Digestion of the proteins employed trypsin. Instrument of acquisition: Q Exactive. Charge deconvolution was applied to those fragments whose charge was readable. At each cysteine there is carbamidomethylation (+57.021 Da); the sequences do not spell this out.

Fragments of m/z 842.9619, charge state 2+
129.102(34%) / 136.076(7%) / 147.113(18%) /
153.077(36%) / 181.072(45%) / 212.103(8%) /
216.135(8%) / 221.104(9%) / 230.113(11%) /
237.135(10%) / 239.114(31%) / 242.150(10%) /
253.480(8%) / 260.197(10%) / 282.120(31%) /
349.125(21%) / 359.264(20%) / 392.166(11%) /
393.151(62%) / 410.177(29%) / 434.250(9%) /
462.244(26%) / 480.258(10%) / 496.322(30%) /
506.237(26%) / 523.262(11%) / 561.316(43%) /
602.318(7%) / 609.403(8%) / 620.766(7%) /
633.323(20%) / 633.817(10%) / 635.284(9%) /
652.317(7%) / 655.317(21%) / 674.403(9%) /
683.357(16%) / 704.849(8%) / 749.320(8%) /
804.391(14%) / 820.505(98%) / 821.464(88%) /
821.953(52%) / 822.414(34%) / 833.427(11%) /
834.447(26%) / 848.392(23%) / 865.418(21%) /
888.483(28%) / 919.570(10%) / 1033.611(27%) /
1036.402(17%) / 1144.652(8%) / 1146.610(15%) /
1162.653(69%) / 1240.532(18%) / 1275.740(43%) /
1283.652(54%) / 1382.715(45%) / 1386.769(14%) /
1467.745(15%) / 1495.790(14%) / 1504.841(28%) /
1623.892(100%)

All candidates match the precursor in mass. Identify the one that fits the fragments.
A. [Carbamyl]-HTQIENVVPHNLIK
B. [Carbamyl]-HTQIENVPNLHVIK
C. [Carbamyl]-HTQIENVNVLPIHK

Chosen: B ([Carbamyl]-HTQIENVPNLHVIK).

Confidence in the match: 0.85
Assignments: y1-H2O at 129.102 | y1 at 147.113 | a1 at 153.077 | b1 at 181.072 | int. PN at 212.103 | int. TQ at 230.113 | int. HV at 237.135 | int. QI at 242.150 | y2 at 260.197 | b2 at 282.120 | y3 at 359.264 | b3-H2O at 392.166 | b3-NH3 at 393.151 | b3 at 410.177 | int. PNLH at 462.244 | y4 at 496.322 | b4-NH3 at 506.237 | b4 at 523.262 | int. PNLHV at 561.316 | y5 at 609.403 | b5-NH3 at 635.284 | b11-NH3(2+) at 655.317 | b12-NH3(2+) at 704.849 | b6-NH3 at 749.320 | y7 at 820.505 | prec-NH3(2+) at 834.447 | b7-NH3 at 848.392 | b7 at 865.418 | y8 at 919.570 | y9 at 1033.611 | y10-H2O at 1144.652 | y10 at 1162.653 | y11 at 1275.740 | y12-NH3 at 1386.769 | y13 at 1504.841